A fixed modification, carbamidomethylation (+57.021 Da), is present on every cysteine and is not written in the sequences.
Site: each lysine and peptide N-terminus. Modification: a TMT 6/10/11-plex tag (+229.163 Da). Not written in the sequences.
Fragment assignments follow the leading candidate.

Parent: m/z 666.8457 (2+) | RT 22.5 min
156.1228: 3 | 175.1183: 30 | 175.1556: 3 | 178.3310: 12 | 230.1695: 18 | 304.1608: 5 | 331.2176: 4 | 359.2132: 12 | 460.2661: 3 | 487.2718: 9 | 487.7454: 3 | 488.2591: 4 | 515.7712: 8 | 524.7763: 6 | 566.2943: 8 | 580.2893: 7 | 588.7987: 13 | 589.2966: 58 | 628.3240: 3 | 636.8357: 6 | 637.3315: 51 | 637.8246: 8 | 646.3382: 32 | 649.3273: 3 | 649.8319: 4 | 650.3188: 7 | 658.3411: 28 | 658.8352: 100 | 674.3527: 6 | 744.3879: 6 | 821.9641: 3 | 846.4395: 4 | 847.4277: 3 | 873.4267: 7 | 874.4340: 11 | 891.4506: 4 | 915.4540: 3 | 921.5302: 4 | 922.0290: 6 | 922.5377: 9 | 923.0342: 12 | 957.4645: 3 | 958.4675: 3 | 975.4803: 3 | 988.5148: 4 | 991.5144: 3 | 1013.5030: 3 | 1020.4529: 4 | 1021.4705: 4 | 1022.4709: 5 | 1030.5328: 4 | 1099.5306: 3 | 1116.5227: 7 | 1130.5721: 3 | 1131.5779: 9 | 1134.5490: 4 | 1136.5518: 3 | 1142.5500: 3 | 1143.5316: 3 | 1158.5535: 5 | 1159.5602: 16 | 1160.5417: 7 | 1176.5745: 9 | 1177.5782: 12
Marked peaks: 175.12 y1 +R; 304.16 y2 +E; 460.27 y3 +R; 589.30 y4 +E; 487.75 y7²⁺ +QWA; 359.21 b1 +E; 487.27 b2 +Q; 744.39 b4 +WA; 873.43 b5 +E; 1158.55 b7 +RE; 957.46 y7-NH3; 331.22 a1; 1130.57 a7; 658.34 precursor-NH3²⁺; 230.17 tag ion; 958.47 y7-NH3 iso1
Likeliest peptide: EQWAERER
Confidence: 98%
Modifications: only the fixed ones | Calculated monoisotopic mass: 1331.6785 Da | Explained intensity: 31% | Order taken from the database: W3-A4

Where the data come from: organism=Homo sapiens. Recorded for this sample: material: cultured cells. Cleavage enzyme: trypsin. Data were collected with HCD fragmentation on Orbitrap Fusion Lumos.